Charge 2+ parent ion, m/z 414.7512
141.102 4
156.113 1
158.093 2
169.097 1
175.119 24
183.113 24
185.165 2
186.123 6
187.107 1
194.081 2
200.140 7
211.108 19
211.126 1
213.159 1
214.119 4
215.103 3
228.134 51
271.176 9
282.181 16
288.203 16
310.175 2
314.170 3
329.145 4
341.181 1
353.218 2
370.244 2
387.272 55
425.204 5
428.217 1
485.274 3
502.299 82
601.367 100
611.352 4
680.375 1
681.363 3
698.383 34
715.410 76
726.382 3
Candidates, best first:
* LNVDVIR (99%)
Formula: C36H65N11O11
Share of listed intensity explained: 89%
Bonds covered: 6 of 6
Protein: Synaptotagmin-17 (SYT17, Q9BSW7)
Taxon: Homo sapiens
Measured neutral mass: 827.488 Da
Stretches of unproven order: none
Fragment assignments: {"175.119": "y1", "288.203": "y2", "387.272": "y3", "502.299": "y4", "601.367": "y5", "715.410": "y6", "228.134": "b2", "158.093": "y1-17", "271.176": "y2-17", "370.244": "y3-17", "485.274": "y4-17", "698.383": "y6-17", "211.108": "b2-17", "310.175": "b3-17", "425.204": "b4-17", "200.140": "a2", "185.165": "int VI-28", "186.123": "int NV-28", "187.107": "int VD-28", "213.159": "int VI", "214.119": "int NV", "215.103": "int VD", "314.170": "int VDV", "329.145": "int NVD", "428.217": "int NVDV"}

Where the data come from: Material from Homo sapiens was analysed. Proteins were cut into peptides with trypsin. Fragmentation mode: HCD.